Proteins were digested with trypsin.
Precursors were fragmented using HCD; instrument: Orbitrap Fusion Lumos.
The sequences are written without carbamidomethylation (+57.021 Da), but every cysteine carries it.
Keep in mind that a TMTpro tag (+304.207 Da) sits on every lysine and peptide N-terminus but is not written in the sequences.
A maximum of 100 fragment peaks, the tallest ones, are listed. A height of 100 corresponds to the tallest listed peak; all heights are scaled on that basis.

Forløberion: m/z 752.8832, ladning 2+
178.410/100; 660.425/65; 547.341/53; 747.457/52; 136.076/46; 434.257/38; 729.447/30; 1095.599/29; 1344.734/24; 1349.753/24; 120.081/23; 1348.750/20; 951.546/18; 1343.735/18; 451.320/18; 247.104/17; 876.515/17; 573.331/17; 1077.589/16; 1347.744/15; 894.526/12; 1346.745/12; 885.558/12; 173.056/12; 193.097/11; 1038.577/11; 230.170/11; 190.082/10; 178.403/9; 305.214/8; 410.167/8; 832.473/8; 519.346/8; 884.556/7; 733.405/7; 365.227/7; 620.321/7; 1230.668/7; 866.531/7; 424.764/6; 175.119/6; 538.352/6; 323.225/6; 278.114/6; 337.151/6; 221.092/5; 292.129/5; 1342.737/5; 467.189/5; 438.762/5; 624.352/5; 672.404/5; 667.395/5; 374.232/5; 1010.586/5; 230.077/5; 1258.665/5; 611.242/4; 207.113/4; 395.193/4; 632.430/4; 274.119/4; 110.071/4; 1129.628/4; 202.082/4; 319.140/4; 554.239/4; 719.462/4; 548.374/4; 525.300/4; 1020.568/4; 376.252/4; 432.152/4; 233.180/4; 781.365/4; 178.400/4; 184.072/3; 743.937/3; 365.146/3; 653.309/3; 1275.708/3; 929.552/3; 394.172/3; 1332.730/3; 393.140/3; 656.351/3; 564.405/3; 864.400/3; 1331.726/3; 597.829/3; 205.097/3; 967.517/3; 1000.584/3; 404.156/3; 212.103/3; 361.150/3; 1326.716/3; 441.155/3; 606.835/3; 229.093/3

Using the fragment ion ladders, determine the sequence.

The precursor sits at m/z 752.8832 with charge 2+, so the neutral mass is 1503.752 Da.

y ladder (C-terminus first), start = water + proton (19.018):
y2 190.082: +171.064 = a gap, perhaps G + N
y3 247.104: +57.022 = G
y4 410.167: +163.063 = Y
y5 467.189: +57.022 = G
y7 611.242: +144.053 = a gap, perhaps G + S
Remaining mass between the last y ion and MH+: 893.52 = a gap, left open

Series: b; read from: N-terminus; start: a proton (1.007):
b1 434.257: +433.250 = E with the terminal +304.21
b2 547.341: +113.084 = L/I
b3 660.425: +113.084 = L/I
b4 747.457: +87.032 = S
b5 894.526: +147.069 = F
b6 951.546: +57.020 = G
b7 1038.577: +87.031 = S
b8 1095.599: +57.022 = G
b9 1258.665: +163.066 = Y
From the last b ion to the whole peptide (MH+, less water): 228.08 = a gap, perhaps M + P, or N + N

From these steps alone: ELLSFGSGYG<171.064>. Each L may be isoleucine.

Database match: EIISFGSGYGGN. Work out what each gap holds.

171.064: GN, 171.064 by calculation
The whole peptide comes to 1503.753 Da, against 1503.752 measured.

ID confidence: high
Explained peaks:
| m/z | ion |
|---|---|
| 120.08 | imm F |
| 136.08 | imm Y |
| 173.06 | y2-NH3+ |
| 184.07 | GSG-H2O internal |
| 190.08 | y2+ |
| 193.10 | GY-CO internal |
| 202.08 | GSG internal |
| 205.10 | FG internal |
| 221.09 | GY internal |
| 229.09 | y3-H2O+ |
| 230.08 | y3-NH3+ |
| 247.10 | y3+ |
| 274.12 | SFG-H2O internal |
| 278.11 | GYG internal |
| 292.13 | SFG internal |
| 305.21 | cleaved tag |
| 365.15 | GSGY internal |
| 393.14 | y4-NH3+ |
| 410.17 | y4+ |
| 434.26 | b1+ |
| 467.19 | y5+ |
| 519.35 | a2+ |
| 547.34 | b2+ |
| 611.24 | y7+ |
| 632.43 | a3+ |
| 660.43 | b3+ |
| 719.46 | a4+ |
| 729.45 | b4-H2O+ |
| 747.46 | b4+ |
| 866.53 | a5+ |
| 876.52 | b5-H2O+ |
| 894.53 | b5+ |
| 951.55 | b6+ |
| 1010.59 | a7+ |
| 1020.57 | b7-H2O+ |
| 1038.58 | b7+ |
| 1077.59 | b8-H2O+ |
| 1095.60 | b8+ |
| 1230.67 | a9+ |
| 1258.67 | b9+ |